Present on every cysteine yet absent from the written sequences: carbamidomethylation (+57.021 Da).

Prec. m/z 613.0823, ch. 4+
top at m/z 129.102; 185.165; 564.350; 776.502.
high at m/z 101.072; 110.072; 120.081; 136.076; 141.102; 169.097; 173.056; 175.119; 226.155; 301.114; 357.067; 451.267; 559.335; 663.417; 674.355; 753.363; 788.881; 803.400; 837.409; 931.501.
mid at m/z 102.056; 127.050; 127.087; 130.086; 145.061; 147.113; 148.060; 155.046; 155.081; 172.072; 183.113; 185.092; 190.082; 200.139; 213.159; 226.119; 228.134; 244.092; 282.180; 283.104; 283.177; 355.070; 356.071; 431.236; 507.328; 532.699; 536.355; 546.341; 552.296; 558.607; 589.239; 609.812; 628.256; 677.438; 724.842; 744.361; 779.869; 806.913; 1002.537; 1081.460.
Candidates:
  VLGPKPALPAGTEDTAKEDAANRK	0.99
Mods: none; Precursor error: +1.2 ppm; Explained intensity: 47%; Observed mass: 2448.300 Da; Stretches of unproven order: V1-L2, G3-A7, G11-E13, A20-R23
Labelled peaks: immonium E 102.056, y1-H2O 129.102, y1-NH3 130.086, y1 147.113, a2 185.165, b2 213.159, int. PAG 226.119, int. PAL 282.180, int. GPK 283.177, int. PKPAL 507.328, y10²⁺ 552.296, y16³⁺ 558.607, y5 559.335, y11²⁺ 609.812, b7 663.417, y6 674.355, y14-H2O²⁺ 744.361, y14²⁺ 753.363, b8 776.502, y15-H2O²⁺ 779.869, y15²⁺ 788.881, y7 803.400, y16²⁺ 837.409, y8 931.501, y9 1002.537

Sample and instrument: Derived from Homo sapiens. Cells stimulated with interleukin 1-beta, fractionated into cytoplasmic protein fraction, digested for bottom-up proteomics; data-dependent acquisition on a Q Exactive orbitrap, MaxQuant label-free quantification. Conditions of this sample: material: primary fibroblasts; treatment: interleukin 1-beta; extract: cytoplasmic fraction; method: Q Exactive, data-dependent, label-free. Spectra were acquired by HCD fragmentation.